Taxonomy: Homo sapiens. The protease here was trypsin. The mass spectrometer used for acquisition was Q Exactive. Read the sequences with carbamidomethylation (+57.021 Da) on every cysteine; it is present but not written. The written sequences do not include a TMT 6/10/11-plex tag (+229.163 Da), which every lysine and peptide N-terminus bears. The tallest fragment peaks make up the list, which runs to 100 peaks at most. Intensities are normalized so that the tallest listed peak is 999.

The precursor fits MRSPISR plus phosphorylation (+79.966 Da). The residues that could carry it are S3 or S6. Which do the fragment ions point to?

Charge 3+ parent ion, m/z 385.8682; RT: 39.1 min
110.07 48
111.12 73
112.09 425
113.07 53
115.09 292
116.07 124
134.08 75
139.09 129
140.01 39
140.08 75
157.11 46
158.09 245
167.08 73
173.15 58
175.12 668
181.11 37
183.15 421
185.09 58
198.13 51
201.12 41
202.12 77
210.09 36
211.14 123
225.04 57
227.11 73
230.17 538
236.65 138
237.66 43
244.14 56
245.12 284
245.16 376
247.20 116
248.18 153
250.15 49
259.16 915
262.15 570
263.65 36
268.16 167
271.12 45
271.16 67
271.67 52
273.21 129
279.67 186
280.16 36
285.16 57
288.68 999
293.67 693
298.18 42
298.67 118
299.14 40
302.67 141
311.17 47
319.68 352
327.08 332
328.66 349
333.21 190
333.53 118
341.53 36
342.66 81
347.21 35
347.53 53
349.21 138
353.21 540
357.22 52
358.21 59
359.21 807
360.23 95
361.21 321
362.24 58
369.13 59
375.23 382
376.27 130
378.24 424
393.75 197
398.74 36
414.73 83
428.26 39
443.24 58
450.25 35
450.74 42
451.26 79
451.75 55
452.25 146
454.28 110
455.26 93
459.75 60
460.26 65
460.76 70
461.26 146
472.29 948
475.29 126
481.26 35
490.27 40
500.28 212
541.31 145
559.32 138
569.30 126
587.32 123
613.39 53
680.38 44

Modified at S3: MRS[+79.9663]PISR. Modification at S3 explains y2 at 262.15, y3 at 375.23 and y4 at 472.29; modification at S6 does not.

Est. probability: 0.99
Peak labels: 112.09 = imm R-NH3 | 157.11 = y1-H2O | 158.09 = y1-NH3 | 175.12 = y1 | 230.17 = cleaved tag | 236.65 = y4++ | 244.14 = y2-H2O | 245.12 = y2-NH3 | 259.16 = b2++ | 262.15 = y2 | 271.16 = y5-H3PO4++ | 280.16 = internal PIS-H2O | 293.67 = b3-H3PO4++ | 298.18 = internal PIS | 333.21 = a1 | 342.66 = b3++ | 349.21 = y6-H3PO4++ | 353.21 = prec-H3PO4+++ | 357.22 = y3-H2O | 358.21 = y3-NH3 | 361.21 = b1 | 375.23 = y3 | 398.74 = b5-H3PO4++ | 454.28 = y4-H2O | 455.26 = y4-NH3 | 472.29 = y4 | 500.28 = b2-NH3 | 541.31 = y5-H3PO4